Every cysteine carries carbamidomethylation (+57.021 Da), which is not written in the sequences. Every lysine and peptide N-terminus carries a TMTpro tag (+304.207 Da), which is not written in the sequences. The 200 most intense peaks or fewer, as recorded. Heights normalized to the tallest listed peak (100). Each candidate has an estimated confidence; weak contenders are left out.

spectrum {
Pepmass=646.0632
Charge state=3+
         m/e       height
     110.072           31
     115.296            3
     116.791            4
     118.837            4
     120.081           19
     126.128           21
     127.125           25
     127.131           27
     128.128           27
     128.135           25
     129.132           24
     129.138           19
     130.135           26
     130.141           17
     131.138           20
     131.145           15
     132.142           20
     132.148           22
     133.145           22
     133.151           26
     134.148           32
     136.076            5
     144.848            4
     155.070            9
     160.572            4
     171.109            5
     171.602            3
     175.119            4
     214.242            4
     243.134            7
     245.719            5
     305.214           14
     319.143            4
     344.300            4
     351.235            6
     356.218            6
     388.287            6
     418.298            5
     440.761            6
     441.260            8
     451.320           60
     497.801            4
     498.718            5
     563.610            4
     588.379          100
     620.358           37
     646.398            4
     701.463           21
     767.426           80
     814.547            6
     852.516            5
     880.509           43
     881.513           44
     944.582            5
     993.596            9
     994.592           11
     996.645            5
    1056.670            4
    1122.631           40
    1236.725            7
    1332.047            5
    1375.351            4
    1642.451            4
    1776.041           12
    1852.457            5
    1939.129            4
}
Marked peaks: 110.072 = immonium H | 120.081 = immonium F | 126.128 = reporter | 127.125 = reporter | 127.131 = reporter | 128.128 = reporter | 128.135 = reporter | 129.132 = reporter | 129.138 = reporter | 130.135 = reporter | 130.141 = reporter | 131.138 = reporter | 131.145 = reporter | 132.142 = reporter | 132.148 = reporter | 133.145 = reporter | 133.151 = reporter | 134.148 = reporter | 243.134 = internal IE | 305.214 = cleaved tag | 351.235 = y3^2 | 356.218 = internal LIE | 451.320 = y1 | 588.379 = y2 | 620.358 = b3 | 701.463 = y3 | 767.426 = b4 | 814.547 = y4 | 852.516 = a5 | 880.509 = b5 | 881.513 = b5 isotope | 993.596 = b6 | 994.592 = b6 isotope | 1056.670 = y6 | 1122.631 = b7
Proposed sequence: SLDFLIELLHK [very strong]
Mods: only the fixed ones | Elemental formula: C79[13C]14H152N16[15N]4O23 | Monoisotopic mass: 1935.1690 Da | Precursor mass error: -0.6 ppm | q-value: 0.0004 | From protein: Dynactin subunit 1 (DCTN1, A0A9F5JBJ0) | Residues: 669-679 | Protein's organism: Python bivittatus | Observed mass: 1935.168 Da

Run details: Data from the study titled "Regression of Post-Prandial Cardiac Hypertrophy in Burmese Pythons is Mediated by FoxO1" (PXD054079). The sample is from Python bivittatus. The sample: material: heart ventricle tissue; mixed: pooled feeding timepoints (TMT multiplex). Enzyme used for proteolysis: trypsin. Data were collected on Q Exactive HF-X. The peak lists were processed by MaxQuant, which moves fragments of known charge to their 1+ m/z.